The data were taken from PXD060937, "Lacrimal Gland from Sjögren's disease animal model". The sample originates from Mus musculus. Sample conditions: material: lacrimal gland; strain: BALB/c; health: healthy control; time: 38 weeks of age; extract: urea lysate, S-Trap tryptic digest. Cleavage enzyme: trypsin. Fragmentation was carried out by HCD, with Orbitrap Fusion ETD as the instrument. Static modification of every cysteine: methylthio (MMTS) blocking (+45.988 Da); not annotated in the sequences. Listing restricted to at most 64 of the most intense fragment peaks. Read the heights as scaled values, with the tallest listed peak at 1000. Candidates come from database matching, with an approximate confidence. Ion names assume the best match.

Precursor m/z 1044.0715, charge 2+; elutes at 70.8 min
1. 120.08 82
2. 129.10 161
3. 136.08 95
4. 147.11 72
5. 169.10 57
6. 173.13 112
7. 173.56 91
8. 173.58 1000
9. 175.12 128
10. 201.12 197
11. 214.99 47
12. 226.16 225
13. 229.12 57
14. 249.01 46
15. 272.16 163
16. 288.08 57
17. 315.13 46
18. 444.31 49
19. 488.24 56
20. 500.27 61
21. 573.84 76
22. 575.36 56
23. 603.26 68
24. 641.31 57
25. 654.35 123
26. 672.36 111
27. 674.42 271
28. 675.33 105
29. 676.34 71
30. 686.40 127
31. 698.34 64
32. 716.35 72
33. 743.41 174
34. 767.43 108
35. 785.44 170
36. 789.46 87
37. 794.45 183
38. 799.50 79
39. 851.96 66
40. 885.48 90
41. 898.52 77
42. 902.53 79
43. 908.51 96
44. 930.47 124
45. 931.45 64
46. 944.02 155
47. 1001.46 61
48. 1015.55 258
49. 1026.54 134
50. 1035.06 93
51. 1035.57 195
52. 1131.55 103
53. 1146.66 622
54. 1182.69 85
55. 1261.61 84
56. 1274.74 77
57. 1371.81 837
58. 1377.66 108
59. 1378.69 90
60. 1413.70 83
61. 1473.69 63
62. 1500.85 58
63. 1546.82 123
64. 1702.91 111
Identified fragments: 175.12 y1, 575.36 y5, 674.42 y6, 789.46 y7, 902.53 y8, 1146.66 y10, 573.84 y10++, 1274.74 y11, 1371.81 y12, 686.40 y12++, 1500.85 y13, 794.45 y14++, 1702.91 y15, 851.96 y15++, 908.51 y16++, 944.02 y17++, 201.12 b2, 272.16 b3, 500.27 b5, 716.35 b7, 1413.70 b13, 785.44 y14-H2O++, 698.34 b7-H2O, 173.13 a2, 1035.06 precursor-H2O++, 1035.57 precursor-NH3++, 226.16 internal PK, 229.12 internal LD, 120.08 immonium F
Best hit: SIALDSEPKPFIDVSVITR
Est. probability: 99%
Monoisotopic mass: 2086.1310 Da
Precursor error: -1.2 ppm
Explained intensity: 53%
Bond coverage: 13 of 18
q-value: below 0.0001
Protein match: Intermembrane lipid transfer protein VPS13C (Vps13c, Q8BX70)
Position in protein: 3225-3243
Observed mass: 2086.128 Da